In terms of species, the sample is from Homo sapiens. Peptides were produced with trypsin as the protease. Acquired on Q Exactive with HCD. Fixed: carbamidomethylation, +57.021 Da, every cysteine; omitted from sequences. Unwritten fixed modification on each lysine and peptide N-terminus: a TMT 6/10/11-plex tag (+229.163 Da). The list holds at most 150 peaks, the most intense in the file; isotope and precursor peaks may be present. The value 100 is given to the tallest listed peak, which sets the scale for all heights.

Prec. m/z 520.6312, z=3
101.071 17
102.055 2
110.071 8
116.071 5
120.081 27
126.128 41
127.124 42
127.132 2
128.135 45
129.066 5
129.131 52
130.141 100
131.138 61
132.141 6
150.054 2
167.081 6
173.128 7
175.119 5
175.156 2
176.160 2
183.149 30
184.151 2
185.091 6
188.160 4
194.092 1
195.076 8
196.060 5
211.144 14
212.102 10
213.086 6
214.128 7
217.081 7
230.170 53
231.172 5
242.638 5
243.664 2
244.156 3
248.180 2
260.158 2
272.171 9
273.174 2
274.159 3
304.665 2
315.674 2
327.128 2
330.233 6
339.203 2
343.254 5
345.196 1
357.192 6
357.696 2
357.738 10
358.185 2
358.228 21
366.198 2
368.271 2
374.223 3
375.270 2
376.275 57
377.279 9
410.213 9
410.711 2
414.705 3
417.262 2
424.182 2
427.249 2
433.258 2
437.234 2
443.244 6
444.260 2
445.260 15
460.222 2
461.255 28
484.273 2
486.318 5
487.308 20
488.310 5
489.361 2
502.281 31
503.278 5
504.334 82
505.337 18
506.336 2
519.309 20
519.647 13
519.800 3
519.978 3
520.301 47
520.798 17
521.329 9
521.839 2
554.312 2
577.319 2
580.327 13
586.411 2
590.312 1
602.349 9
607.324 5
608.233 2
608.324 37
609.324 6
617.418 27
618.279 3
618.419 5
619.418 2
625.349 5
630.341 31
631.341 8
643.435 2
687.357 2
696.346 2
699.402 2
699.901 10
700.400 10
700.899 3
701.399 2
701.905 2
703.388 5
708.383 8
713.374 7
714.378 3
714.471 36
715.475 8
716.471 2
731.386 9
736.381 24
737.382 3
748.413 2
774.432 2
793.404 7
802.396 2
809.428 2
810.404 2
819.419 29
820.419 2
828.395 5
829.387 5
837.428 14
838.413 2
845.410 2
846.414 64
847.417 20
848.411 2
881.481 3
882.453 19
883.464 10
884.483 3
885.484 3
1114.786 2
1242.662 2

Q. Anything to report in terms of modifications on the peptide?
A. Nope.

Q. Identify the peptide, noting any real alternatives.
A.
- QSGQTDPLQK | 0.99

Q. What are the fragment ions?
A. 130.141 is tag reporter, 504.334 is y2, 846.414 is b6, 131.138 is tag reporter, 376.275 is y1, 230.170 is cleaved tag, 129.131 is tag reporter, 128.135 is tag reporter, 127.124 is tag reporter, 126.128 is tag reporter, 714.471 is y4, 502.281 is b3, 630.341 is b4, 183.149 is internal PL-CO, 617.418 is y3, 358.228 is b1, 487.308 is y2-NH3, 847.417 is b6 M+1, 505.337 is y2 M+1, 101.071 is imm Q, 445.260 is b2, 211.144 is internal PL, 357.738 is y4 2+, 377.279 is y1 M+1, 602.349 is a4, 731.386 is b5, 715.475 is y4 M+1, 631.341 is b4 M+1, 217.081 is internal TD, 713.374 is b5-H2O, 330.233 is a1, 213.086 is internal DP, 185.091 is internal DP-CO, 132.141 is tag reporter M+1, 618.419 is y3 M+1, 231.172 is cleaved tag M+1, 488.310 is y2-NH3 M+1, 703.388 is a5, 829.387 is b6-NH3, 714.378 is b5-H2O M+1, 244.156 is y2-NH3 2+, 127.132 is tag reporter, 417.262 is a2, 506.336 is y2 M+2, 427.249 is b2-H2O, 339.203 is internal PLQ, 484.273 is b3-H2O, 619.418 is y3 M+2, 184.151 is internal PL-CO M+1

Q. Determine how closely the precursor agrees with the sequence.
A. Calculation gives m/z 520.6313, hence an error of -0.2 ppm.

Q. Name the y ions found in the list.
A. y1, y2, y3 and y4.

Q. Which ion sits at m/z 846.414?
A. The peak at m/z 846.414 belongs to b6, i.e. the first 6 residues (QSGQTD), charge 1+.

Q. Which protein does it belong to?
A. Ras GTPase-activating-like protein IQGAP1 (IQGAP1, P46940), residues 359 to 368.